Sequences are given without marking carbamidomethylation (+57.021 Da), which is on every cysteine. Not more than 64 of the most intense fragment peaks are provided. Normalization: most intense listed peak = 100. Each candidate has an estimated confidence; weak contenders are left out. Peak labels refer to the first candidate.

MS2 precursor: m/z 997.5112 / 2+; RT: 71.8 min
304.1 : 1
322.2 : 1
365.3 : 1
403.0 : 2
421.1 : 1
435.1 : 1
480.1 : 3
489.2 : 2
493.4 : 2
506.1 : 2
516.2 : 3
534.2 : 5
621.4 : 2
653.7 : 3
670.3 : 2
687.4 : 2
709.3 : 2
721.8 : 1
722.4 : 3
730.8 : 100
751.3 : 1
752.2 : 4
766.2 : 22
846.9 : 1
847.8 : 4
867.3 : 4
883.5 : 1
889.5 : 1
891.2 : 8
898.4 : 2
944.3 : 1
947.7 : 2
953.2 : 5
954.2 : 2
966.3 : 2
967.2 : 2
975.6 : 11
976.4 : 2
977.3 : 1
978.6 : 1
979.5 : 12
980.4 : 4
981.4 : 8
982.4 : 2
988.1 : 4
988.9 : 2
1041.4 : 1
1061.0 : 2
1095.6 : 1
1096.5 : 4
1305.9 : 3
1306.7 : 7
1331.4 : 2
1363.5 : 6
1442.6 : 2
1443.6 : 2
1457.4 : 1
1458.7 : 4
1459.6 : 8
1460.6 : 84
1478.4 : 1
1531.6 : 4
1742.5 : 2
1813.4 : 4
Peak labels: {"493.4": "y4+", "752.2": "y6+ +MQ", "867.3": "y7+ +D", "981.4": "y8+ +N", "1096.5": "y9+ +D", "1306.7": "y11+ +PL", "653.7": "y11++", "1363.5": "y12+ +G", "1460.6": "y13+ +P", "730.8": "y13++", "1531.6": "y14+ +A", "766.2": "y14++", "847.8": "y15++ +Y", "891.2": "y16++ +S", "947.7": "y17++ +L", "534.2": "b5+", "898.4": "b9+", "1742.5": "b16+", "1442.6": "y13-H2O+", "516.2": "b5-H2O+", "982.4": "y8+ isotope"}
Proposed sequence: VLSYAPGPLDNDMQQLAR[+6.0201] (0.99)
Chemical formula: C80[13C]6H138N24O28S | Error: +2.2 ppm | Cleavages seen: 13 of 17 | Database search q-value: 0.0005 | Source protein: Sepiapterin reductase (Spr, Q64105) | Protein positions: 194-211 | Protein's organism: Mus musculus | Precursor neutral mass: 1993.008 Da | Residues the ladder does not order: P8-L9, M13-Q14, Q15-L16, A17-R18

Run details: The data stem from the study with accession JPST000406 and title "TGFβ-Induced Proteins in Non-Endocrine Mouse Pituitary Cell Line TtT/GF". The sample derives from Mus musculus. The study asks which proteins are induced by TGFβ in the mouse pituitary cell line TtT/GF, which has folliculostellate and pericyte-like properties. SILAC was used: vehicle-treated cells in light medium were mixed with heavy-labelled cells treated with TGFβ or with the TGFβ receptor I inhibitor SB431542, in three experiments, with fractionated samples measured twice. Recorded for this sample: strain: TtT/GF; material: cultured cells; silac mix: vehicle (light) and TGFβ (heavy); fraction: fraction 3. The digest was prepared with trypsin. The instrument used was LTQ Orbitrap. MS2 resolution: low (0.5 m/z tolerance).